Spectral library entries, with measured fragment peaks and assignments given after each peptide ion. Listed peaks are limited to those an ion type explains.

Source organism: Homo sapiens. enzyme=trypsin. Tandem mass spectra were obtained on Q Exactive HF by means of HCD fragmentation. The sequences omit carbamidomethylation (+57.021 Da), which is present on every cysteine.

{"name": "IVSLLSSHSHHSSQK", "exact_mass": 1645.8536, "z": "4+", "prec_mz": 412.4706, "ms2": [[129.103, 179, "y1-H2O"], [130.087, 46, "y1-NH3"], [147.113, 76, "y1"], [159.113, 61, "internal VS-CO"], [173.129, 999, "internal SL-CO"], [185.165, 552, "a2"], [187.108, 53, "internal VS"], [201.124, 210, "internal SL"], [213.160, 98, "b2"], [225.098, 50, "internal SH"], [275.170, 26, "y2"], [282.183, 57, "b3-H2O"], [293.652, 59, "y5++"], [300.192, 32, "b3"], [314.209, 49, "internal SLL"], [362.204, 64, "y3"], [449.239, 117, "y4"], [465.223, 59, "y8-H2O++"], [465.709, 33, "y8-NH3++"], [474.225, 86, "y8++"], [517.744, 117, "y9++"], [552.257, 66, "y10-H2O++"], [552.751, 83, "y10-NH3++"], [561.259, 430, "y10++"], [586.292, 96, "y5"], [608.795, 152, "y11-H2O++"], [617.801, 444, "y11++"], [674.341, 94, "y12++"], [705.352, 39, "y6-H2O"], [709.355, 38, "y13-NH3++"], [717.859, 150, "y13++"], [723.352, 83, "y6"], [810.394, 145, "y7"]]}
Conf.: 0.99

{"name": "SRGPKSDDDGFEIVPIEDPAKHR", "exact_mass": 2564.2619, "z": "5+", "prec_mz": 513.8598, "ms2": [[183.149, 330, "internal PI-CO"], [197.128, 28, "internal VP"], [211.144, 128, "internal PI"], [244.140, 50, "b2"], [304.685, 144, "y5++"], [312.178, 36, "y2"], [340.186, 63, "internal PIE"], [354.861, 119, "y9+++"], [422.200, 31, "b8++"], [426.718, 47, "y7++"], [440.268, 27, "y3"], [455.214, 159, "internal PIED"], [470.709, 23, "b9-H2O++"], [483.261, 71, "y8++"], [499.225, 23, "b10-H2O++"], [508.224, 60, "b10++"], [511.308, 33, "y4"], [526.311, 43, "b5"], [531.789, 999, "y9++"], [572.753, 63, "b11-H2O++"], [581.323, 87, "y10++"], [591.329, 23, "y5-NH3"], [608.363, 442, "y5"], [637.273, 95, "b12-H2O++"], [646.281, 517, "b12++"], [693.815, 49, "b13-H2O++"], [702.826, 206, "b13++"], [723.388, 101, "y6"], [728.364, 24, "b7"], [834.421, 29, "y7-H2O"], [852.431, 222, "y7"], [958.411, 38, "b9"], [965.512, 66, "y8"], [997.432, 26, "b10-H2O"], [1015.438, 25, "b10"], [1291.545, 60, "b12"]]}
Conf.: 0.99

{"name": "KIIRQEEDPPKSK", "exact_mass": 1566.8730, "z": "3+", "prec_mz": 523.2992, "ms2": [[129.103, 960, "y1-H2O"], [130.086, 53, "y1-NH3"], [147.113, 117, "y1"], [216.135, 57, "y2-H2O"], [234.145, 185, "y2"], [278.676, 77, "y5++"], [323.207, 128, "internal PPK"], [459.292, 105, "y4"], [498.262, 209, "b8-NH3++"], [506.780, 249, "b8++"], [517.618, 304, "precursor-NH3+++"], [538.331, 98, "y5-H2O"], [556.346, 999, "y5"], [663.857, 200, "y11++"], [664.354, 221, "y11++ isotope"], [711.390, 80, "b12++"], [720.396, 212, "y12++"], [995.509, 123, "b8-NH3"], [1012.542, 178, "b8"]]}
Conf.: 0.99